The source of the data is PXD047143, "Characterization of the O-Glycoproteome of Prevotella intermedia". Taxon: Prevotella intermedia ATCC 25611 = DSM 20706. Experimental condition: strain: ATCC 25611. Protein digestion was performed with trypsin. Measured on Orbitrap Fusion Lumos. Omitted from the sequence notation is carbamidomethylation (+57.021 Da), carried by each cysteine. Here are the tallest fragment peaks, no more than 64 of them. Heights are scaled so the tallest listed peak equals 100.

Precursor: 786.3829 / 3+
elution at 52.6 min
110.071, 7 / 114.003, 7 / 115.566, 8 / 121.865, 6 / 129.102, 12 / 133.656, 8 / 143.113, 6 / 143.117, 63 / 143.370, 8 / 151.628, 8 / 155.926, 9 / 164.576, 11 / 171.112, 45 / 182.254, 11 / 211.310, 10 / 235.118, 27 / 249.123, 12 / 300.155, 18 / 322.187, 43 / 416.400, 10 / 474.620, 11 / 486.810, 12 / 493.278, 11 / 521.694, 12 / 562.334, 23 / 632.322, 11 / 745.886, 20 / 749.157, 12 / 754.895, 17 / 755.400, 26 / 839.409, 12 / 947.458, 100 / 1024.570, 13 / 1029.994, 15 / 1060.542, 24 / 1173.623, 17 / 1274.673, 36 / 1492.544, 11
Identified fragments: 947.46 (y8), 143.12 (a2), 171.11 (b2), 322.19 (y2), 1274.67 (y11), 235.12 (PH internal), 755.40 (y13²⁺ isotope), 1060.54 (y9), 562.33 (PHTLL internal), 745.89 (y13-H2O²⁺), 300.16 (b3), 754.90 (y13²⁺), 1173.62 (y10), 249.12 (FT internal), 839.41 (y15-NH3²⁺), 110.07 (imm H)
Top candidate: GLEFTDADPHTLLPNALDDFR (high)
Calculated monoisotopic mass: 2356.1335 Da | Error: -2.8 ppm | Share of listed intensity explained: 69% | Bonds covered: 8 of 20 | Neutral mass: 2356.127 Da | Residues the ladder does not order: G1-L2, F4-D8, P9-H10, P14-D19, F20-R21